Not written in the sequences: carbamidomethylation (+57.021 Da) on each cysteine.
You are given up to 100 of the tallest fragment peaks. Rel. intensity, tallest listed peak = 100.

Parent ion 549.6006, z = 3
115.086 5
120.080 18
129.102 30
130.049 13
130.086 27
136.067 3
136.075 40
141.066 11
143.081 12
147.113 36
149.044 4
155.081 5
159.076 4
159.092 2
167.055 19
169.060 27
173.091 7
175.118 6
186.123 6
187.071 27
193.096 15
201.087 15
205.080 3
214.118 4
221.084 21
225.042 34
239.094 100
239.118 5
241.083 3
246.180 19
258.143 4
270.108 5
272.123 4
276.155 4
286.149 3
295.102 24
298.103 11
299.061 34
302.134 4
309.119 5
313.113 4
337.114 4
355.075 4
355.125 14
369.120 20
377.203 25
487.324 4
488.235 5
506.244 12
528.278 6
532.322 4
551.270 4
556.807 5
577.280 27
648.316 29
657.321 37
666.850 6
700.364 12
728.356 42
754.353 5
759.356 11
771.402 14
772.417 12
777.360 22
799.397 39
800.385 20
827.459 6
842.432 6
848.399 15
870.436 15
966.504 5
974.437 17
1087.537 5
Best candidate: LREEEAAAEAAETEK
Confidence: very high
Not ruled out: none
Mods: none
Formula: C67H111N19O29
Calculated monoisotopic mass: 1645.7795 Da
Error: +0.3 ppm
Bonds covered: 11 of 14
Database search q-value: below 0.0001
Precursor neutral mass: 1645.780 Da
Order not shown by the fragments: L1-E4
Fragment annotation: 147.113 (y1), 276.155 (y2), 377.203 (y3), 506.244 (y4), 577.280 (y5), 648.316 (y6), 777.360 (y7), 848.399 (y8), 528.278 (b4), 657.321 (b5), 728.356 (b6), 799.397 (b7), 870.436 (b8), 129.102 (y1-H2O), 130.086 (y1-NH3), 258.143 (y2-H2O), 488.235 (y4-H2O), 759.356 (y7-H2O), 700.364 (a6), 771.402 (a7), 842.432 (a8), 214.118 (internal AAA), 272.123 (internal EAA), 302.134 (internal AET)

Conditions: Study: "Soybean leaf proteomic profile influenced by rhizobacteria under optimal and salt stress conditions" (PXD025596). The sample derives from Glycine max. Recorded for this sample: material: leaf; setting: growth chamber, vermiculite; time: 28 days after planting. Cleavage enzyme: trypsin. The instrument was Q Exactive HF.